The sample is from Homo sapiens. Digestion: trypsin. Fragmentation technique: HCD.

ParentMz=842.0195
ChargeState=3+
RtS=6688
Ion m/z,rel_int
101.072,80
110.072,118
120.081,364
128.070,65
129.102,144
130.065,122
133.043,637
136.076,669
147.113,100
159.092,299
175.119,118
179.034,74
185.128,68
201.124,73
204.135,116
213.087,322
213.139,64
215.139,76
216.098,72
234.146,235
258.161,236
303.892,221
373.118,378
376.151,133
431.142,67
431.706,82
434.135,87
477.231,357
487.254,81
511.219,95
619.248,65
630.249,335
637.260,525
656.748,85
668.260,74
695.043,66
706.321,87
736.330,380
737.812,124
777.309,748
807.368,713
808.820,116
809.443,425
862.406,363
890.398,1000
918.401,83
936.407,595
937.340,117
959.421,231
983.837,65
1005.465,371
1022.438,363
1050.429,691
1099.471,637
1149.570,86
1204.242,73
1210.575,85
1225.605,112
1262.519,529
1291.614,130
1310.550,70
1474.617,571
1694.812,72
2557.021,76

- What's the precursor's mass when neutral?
  Subtract 1.00728 from the m/z and multiply the result by 3: 2523.037 Da.

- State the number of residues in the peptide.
  Its length is 22 residues.

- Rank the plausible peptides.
  GERDGDFIC[Carbamidomethyl]PDYYEAVC[Carbamidomethyl]GTDGK, probability 99%

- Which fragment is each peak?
  120.08 is imm. F, 129.10 is y1-H2O, 133.04 is imm. C(cam), 136.08 is imm. Y, 147.11 is y1, 204.14 is y2, 213.09 is internal-PD, 373.12 is internal-C[Carbamidomethyl]PD, 376.15 is internal-PDY, 434.14 is internal-C[Carbamidomethyl]GTD, 477.23 is y5, 619.25 is y6-H2O, 630.25 is b6, 637.26 is y6, 668.26 is internal-PDYYE, 736.33 is y7, 737.81 is y13(2+), 777.31 is b7, 807.37 is y8, 808.82 is y14-H2O(2+), 862.41 is a8, 890.40 is b8, 918.40 is y9-H2O, 936.41 is y9, 1022.44 is a9, 1050.43 is b9, 1099.47 is y10, 1262.52 is b11, 1474.62 is y13

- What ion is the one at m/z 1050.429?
  Assignment for m/z 1050.429: b9, i.e. the first 9 residues (GERDGDFIC), charge 1+.

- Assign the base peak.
  m/z 890.398 is assigned as b8, that is, the first 8 residues (GERDGDFI), charge 1+.